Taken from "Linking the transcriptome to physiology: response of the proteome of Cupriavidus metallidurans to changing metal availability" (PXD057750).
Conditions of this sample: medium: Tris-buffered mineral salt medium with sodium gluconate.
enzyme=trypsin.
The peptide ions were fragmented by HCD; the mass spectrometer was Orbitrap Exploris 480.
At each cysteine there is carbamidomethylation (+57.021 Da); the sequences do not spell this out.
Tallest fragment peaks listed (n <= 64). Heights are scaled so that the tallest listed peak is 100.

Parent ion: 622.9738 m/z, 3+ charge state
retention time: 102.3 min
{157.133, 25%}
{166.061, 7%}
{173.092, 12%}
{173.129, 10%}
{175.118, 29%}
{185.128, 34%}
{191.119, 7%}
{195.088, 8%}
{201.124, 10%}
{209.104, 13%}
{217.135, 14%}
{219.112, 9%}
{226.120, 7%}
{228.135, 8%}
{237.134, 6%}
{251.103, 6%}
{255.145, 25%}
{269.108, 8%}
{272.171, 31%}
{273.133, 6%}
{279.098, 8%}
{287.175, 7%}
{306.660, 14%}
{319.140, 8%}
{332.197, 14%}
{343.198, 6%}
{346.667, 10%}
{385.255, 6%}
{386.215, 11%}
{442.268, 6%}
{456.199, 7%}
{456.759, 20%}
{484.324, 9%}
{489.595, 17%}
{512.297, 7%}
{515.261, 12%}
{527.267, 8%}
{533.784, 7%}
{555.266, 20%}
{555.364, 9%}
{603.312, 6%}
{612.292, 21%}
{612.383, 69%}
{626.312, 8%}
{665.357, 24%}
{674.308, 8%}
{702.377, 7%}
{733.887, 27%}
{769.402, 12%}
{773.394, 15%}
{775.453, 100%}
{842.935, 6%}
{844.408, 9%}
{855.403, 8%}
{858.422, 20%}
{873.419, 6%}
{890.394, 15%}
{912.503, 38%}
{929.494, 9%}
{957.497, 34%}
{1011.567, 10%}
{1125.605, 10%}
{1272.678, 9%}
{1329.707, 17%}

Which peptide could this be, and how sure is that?
TALGVVMAAYDYPENPR (confidence 0.99)

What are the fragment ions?
175.118 -> y1 | 272.171 -> y2 | 386.215 -> y3 | 515.261 -> y4 | 306.660 -> y5²⁺ | 890.394 -> y7 | 173.092 -> b2 | 343.198 -> b4 | 442.268 -> b5 | 255.145 -> y2-NH3

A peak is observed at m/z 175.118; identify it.
The ion y1 accounts for m/z 175.118: the last residue (R), charge 1+.

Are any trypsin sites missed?
No site was missed.